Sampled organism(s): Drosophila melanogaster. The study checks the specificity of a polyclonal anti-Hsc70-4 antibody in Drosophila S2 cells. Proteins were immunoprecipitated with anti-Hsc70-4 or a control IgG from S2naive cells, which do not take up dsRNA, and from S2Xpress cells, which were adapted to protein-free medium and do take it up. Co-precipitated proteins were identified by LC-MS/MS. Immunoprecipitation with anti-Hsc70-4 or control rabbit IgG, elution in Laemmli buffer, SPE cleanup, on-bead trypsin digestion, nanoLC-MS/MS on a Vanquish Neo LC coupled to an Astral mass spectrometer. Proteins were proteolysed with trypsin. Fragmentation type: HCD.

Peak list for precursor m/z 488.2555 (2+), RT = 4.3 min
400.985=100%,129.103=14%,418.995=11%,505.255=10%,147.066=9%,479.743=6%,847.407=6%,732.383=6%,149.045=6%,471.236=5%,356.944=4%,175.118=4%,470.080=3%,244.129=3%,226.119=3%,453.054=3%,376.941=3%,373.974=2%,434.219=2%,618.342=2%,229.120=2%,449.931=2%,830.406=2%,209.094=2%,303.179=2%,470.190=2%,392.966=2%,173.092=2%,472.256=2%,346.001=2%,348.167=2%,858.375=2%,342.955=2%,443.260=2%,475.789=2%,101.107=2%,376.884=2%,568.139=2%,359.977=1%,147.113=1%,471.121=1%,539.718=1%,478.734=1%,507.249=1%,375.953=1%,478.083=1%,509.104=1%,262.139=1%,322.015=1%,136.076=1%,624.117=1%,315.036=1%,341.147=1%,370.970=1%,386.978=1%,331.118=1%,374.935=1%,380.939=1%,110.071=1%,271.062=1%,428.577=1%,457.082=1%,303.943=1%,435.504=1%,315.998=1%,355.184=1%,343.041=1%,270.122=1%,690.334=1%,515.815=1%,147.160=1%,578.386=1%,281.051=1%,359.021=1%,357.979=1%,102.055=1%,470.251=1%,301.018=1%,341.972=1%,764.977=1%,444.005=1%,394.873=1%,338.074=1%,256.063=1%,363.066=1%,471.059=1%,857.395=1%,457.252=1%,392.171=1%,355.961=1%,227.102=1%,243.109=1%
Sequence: KDNIAMQR, 99%
Mods: none | Molecular formula: C39H70N14O13S | Precursor mass error: -0.3 ppm | Explained intensity: 16% | Cleavages seen: 7 of 7 | Protein's organism: Drosophila melanogaster | Measured neutral mass: 974.496 Da | Residues whose order the peaks leave open: none
Ion assignments:
- y4, 505.26
- p-NH3++, 479.74
- y7, 847.41
- y6, 732.38
- y1, 175.12
- b2, 244.13
- b2-H2O, 226.12
- y3, 434.22
- y5, 618.34
- y2, 303.18
- a1, 101.11
- b3-NH3, 341.15
- b2-NH3, 227.10